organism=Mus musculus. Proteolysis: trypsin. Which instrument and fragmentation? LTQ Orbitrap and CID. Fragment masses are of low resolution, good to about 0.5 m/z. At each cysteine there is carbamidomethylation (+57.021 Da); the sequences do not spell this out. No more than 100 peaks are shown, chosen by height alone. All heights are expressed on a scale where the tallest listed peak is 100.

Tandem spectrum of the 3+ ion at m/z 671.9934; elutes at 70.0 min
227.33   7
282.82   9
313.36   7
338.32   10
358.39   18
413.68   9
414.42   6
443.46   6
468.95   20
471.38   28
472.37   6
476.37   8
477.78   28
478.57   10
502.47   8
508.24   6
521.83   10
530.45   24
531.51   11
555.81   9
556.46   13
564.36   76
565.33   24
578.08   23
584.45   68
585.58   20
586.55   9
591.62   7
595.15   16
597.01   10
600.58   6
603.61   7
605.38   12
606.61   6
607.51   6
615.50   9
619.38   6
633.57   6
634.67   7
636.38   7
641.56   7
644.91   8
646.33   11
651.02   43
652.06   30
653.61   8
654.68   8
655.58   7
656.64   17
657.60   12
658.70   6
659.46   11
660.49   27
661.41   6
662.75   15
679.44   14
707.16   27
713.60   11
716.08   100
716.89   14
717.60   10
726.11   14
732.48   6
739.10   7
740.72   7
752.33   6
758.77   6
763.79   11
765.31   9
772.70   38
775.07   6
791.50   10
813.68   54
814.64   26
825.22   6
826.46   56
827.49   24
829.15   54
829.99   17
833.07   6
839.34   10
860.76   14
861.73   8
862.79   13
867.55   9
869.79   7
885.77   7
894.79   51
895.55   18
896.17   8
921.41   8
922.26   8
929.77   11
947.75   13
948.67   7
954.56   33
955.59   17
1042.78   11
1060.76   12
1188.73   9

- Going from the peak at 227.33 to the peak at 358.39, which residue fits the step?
  Observed 131.06, residue mass 131.04, matched to methionine (M).

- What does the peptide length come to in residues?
  Length: 16 residues.

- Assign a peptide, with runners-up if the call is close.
  LLMLIEM(+15.99)SLQM(+15.99)DPEYR
Estimated confidence: 0.99

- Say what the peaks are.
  {"227.33": "b2", "282.82": "y4^2+", "338.32": "y2", "358.39": "b3", "471.38": "b4", "472.37": "b4 isotope", "477.78": "y7^2+", "521.83": "b9-H2O^2+", "556.46": "a5", "564.36": "y4", "565.33": "y4 isotope", "578.08": "y9^2+", "584.45": "b5", "585.58": "b5 isotope", "595.15": "b10^2+", "659.46": "b11-H2O^2+", "679.44": "y5", "713.60": "b6", "716.08": "y11^2+", "726.11": "b12^2+", "772.70": "y12^2+", "826.46": "y6", "827.49": "y6 isotope", "829.15": "y13^2+", "894.79": "y14^2+", "954.56": "y7", "955.59": "y7 isotope", "1060.76": "b9", "1188.73": "b10"}

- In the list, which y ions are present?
  y2, y4, y5, y6, y7, y9, y11, y12, y13 and y14.

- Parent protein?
  Vesicle-fusing ATPase (Nsf, P46460), residues 710 to 725.

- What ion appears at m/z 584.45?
  The ion at m/z 584.45 is b5, corresponding to the first 5 residues (LLMLI), charge 1+.